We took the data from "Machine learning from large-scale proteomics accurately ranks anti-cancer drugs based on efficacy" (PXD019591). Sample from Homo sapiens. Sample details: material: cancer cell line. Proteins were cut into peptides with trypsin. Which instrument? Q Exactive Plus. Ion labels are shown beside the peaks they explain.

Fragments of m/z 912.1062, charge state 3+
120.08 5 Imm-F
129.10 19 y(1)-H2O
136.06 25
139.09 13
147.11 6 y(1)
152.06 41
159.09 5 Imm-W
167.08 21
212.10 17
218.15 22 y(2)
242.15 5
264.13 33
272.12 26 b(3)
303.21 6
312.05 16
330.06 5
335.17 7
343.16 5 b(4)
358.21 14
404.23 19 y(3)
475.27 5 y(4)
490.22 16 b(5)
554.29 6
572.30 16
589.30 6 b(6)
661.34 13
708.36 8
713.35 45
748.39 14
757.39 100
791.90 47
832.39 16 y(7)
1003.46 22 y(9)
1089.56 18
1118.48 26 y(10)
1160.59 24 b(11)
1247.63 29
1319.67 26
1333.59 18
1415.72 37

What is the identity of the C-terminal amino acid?
That is lysine (K).

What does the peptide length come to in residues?
25 residues long.

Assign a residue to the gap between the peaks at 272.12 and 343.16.
The interval measures 71.04 and matches alanine (A), residue mass 71.04.

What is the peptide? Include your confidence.
GDVAFVKDQTVIQNTDGNNNEAWAK
Est. probability: 99%

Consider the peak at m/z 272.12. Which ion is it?
m/z 272.12 = b(3); the first 3 residues (GDV), charge 1+.